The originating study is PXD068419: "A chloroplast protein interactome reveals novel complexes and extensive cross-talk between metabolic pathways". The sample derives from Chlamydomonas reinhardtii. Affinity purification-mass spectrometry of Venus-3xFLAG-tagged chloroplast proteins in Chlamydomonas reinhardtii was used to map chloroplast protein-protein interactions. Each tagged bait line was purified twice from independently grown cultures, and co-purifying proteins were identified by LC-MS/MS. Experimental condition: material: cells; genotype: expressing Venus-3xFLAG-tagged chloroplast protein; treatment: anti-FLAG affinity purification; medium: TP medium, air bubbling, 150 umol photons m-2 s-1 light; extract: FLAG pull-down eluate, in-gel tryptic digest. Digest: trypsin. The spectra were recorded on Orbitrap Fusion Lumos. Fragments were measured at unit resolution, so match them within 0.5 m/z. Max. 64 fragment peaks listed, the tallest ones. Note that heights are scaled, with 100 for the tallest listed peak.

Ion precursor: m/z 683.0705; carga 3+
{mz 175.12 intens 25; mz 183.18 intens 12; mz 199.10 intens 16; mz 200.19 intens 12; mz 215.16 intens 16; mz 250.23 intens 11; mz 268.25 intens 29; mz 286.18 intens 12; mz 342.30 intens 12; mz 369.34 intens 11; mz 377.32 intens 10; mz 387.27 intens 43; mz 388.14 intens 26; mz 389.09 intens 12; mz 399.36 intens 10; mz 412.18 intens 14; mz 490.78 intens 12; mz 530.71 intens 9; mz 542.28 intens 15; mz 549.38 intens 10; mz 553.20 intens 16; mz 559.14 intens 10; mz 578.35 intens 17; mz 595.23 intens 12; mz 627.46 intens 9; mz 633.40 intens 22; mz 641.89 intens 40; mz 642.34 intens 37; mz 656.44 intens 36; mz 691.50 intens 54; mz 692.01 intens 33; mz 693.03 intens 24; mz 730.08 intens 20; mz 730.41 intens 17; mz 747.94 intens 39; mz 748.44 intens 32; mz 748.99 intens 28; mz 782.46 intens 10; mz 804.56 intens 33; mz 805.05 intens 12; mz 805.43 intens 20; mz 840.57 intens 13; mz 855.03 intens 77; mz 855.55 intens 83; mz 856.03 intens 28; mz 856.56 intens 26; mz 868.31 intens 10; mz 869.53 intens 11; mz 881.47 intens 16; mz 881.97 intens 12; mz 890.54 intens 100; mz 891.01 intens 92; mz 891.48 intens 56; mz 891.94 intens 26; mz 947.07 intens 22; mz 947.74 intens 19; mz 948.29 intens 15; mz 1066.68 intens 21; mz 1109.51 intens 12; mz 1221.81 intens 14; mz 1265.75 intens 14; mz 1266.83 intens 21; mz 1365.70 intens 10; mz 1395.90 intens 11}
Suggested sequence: GPIATLLVQAGTLRPGDIVR
How sure: 0.99
Next best: none in contention
Mods: none | Formula: C91H159N27O26 | Calculated mass: 2046.1950 Da | Precursor error: -2.6 ppm | Bond coverage: 11 of 19 | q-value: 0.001 | Protein match: Translation initiation factor IF-2, chloroplastic (CHLRE_07g341850v5, A0A2K3DKN2) | Protein positions: 633-652 | Observed mass: 2046.190 Da | Residues the ladder does not order: G1-P2, Q9-R14, G16-D17, I18-V19
Peak assignments:
- y_1, 175.12
- b_3-H2O, 250.23
- b_3, 268.25
- y_3-H2O, 369.34
- y_3, 387.27
- y_10 2+ or y_5-NH3, 542.28
- b_6 or b_12-H2O 2+, 553.20
- y_5, 559.14
- y_12 2+, 641.89
- y_6, 656.44
- y_13 2+, 691.50
- y_14 2+, 747.94
- y_15 2+, 804.56
- y_16 2+, 855.03
- y_17 2+, 890.54
- y_18 2+, 947.07